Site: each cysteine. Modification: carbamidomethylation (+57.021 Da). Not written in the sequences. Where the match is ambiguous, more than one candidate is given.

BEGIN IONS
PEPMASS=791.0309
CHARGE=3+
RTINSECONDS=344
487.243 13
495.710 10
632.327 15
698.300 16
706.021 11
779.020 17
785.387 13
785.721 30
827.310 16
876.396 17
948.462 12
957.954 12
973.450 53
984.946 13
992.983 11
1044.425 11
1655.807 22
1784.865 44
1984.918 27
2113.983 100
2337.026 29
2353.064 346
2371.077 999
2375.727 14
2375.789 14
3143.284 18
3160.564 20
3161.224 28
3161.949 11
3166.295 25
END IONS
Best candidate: EQEAEEEKAPEKPEDVQEEK 90%
Modifications: none; Monoisotopic mass: 2370.0711 Da; Precursor mass error: -0.1 ppm; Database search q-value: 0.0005; From protein: Calmegin (Clgn, P52194); Protein positions: 520-539
Marked peaks: y5 (632.327), y7 (876.396), y8 (973.450), y14 (1655.807), y15 (1784.865), y17 (1984.918), y17++ (992.983), y18 (2113.983), y16-H2O++ (948.462), b7-H2O (827.310), precursor (2371.077)

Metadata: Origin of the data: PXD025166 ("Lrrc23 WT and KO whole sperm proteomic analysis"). Sample organism: Mus musculus. Sperm lysed in 6 M urea, methanol-chloroform precipitation, Rapigest, DTT reduction, iodoacetamide alkylation, in-solution trypsin digestion, C18 tip cleanup; nanoLC C18 18-min gradient on timsTOF Pro, positive mode. Sample details: material: sperm; genotype: wild type; extract: urea lysate, trypsin digest. Proteolysis was carried out with trypsin. These spectra were measured on timsTOF Pro.